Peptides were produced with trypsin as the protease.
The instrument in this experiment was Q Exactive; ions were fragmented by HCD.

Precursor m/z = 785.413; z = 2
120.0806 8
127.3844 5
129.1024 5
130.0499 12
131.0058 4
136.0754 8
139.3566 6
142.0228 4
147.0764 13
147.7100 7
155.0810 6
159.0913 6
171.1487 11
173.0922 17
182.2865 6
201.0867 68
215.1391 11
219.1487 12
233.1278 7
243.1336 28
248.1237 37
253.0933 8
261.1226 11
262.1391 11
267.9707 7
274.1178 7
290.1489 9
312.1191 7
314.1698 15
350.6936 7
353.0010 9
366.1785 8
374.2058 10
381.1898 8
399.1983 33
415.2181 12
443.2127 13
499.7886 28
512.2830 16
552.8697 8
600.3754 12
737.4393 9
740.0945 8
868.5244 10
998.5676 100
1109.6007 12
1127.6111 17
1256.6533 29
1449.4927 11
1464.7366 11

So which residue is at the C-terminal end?
Lysine, symbol K.

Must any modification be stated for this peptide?
Nope.

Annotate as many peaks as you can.
129.1024 -> y1-H2O, 136.0754 -> imm. Y, 173.0922 -> a2, 201.0867 -> b2, 215.1391 -> int EL-CO, 233.1278 -> int PY-CO, 243.1336 -> int EL, 253.0933 -> int HD, 261.1226 -> int PY, 262.1391 -> y2, 314.1698 -> b3, 366.1785 -> int LHD, 374.2058 -> int PYI, 381.1898 -> y3-H2O, 399.1983 -> y3, 415.2181 -> a4, 443.2127 -> b4, 499.7886 -> y8^2, 512.2830 -> y4, 600.3754 -> int PYILL, 737.4393 -> int PYILLH, 998.5676 -> y8, 1109.6007 -> y9-H2O, 1127.6111 -> y9, 1256.6533 -> y10

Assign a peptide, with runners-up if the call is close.
AELEEPYILLHDK (prob. 0.99)

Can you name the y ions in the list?
y2, y3, y4, y8, y9 and y10.